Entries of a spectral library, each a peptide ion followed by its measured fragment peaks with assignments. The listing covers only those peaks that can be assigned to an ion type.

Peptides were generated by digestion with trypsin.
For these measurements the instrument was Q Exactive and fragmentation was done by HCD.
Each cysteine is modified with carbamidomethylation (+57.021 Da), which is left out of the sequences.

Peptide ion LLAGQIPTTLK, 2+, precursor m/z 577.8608
84.04	66	Q-NH3 immonium
84.08	64	K-NH3 immonium
86.10	999	L/I immonium
101.07	92	Q immonium
129.10	91	y1-H2O
147.11	110	y1
199.18	713	a2
227.18	290	b2
257.12	96	AGQ internal
559.34	323	y5
672.43	75	y6
857.51	106	y8
Reliability: 99%